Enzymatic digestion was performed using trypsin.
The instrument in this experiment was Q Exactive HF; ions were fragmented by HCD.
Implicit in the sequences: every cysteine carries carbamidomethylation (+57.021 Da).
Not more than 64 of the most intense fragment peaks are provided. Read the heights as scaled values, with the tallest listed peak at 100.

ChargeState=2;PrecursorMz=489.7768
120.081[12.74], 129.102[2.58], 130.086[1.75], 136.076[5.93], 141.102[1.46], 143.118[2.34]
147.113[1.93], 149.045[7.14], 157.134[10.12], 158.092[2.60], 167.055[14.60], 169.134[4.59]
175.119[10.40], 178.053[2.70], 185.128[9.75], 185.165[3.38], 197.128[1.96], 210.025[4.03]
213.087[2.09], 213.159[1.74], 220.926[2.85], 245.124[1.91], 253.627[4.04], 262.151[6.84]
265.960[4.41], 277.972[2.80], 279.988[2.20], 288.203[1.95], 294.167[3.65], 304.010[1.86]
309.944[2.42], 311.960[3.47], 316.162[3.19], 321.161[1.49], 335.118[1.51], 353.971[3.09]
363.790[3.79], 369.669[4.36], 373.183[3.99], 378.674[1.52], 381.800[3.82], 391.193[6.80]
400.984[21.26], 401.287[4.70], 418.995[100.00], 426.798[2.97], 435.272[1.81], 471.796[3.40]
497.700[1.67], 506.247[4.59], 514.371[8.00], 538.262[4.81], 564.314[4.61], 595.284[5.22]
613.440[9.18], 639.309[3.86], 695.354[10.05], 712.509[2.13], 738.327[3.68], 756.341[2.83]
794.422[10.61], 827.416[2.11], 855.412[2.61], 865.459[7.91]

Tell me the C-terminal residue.
Arginine, written R.

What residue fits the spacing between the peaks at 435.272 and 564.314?
The interval measures 129.042 and matches glutamate (E), residue mass 129.043.

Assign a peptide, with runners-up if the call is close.
IAVMELFR
Confidence in the match: near certain
Other candidates: none found

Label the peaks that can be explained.
y1 175.12
y3 435.27
y4 564.31
y5 695.35
y6 794.42
y7 865.46
b2 185.13
y1-NH3 158.09
a2 157.13
Imm-F 120.08